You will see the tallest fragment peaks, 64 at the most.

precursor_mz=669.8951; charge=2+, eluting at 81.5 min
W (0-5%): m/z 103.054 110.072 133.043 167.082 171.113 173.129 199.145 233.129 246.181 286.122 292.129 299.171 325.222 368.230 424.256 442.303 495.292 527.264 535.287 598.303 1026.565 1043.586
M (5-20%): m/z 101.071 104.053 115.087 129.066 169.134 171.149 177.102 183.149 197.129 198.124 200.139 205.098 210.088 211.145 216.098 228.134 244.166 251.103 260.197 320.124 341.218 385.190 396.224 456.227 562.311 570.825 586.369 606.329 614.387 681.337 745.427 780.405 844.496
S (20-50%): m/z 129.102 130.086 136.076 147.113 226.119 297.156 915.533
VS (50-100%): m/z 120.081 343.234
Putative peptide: VVPQAVMATVPVK
Confidence: 0.99
Elemental formula: C61H107N15O16S | Theoretical neutral mass: 1337.7741 Da | Error: +1.2 ppm | Matched intensity: 45% | Bonds covered: 10 of 12 | Source protein: Nuclear factor related to kappa-B-binding protein (Nfrkb, Q6PIJ4) | Protein's organism: Mus musculus | Observed mass: 1337.776 Da | Residues the ladder does not order: A8-T9
Ion assignments: 147.113 y1, 246.181 y2, 343.234 y3, 442.303 y4, 614.387 y6, 745.427 y7, 844.496 y8, 915.533 y9, 1043.586 y10, 570.825 y11++, 199.145 b2, 424.256 b4, 495.292 b5, 129.102 y1-H2O, 130.086 y1-NH3, 325.222 y3-H2O, 1026.565 y10-NH3, 562.311 y11-NH3++, 171.149 a2, 297.156 internal PQA, 299.171 internal QAV, 396.224 internal VPQA, 527.264 internal PQAVM, 598.303 internal PQAVMA, 101.071 immonium Q, 104.053 immonium M

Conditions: The specimen is from Mus musculus. Conditions of this sample: fraction: SAX fraction pH 11. Proteins were digested with trypsin. Fragmented using HCD.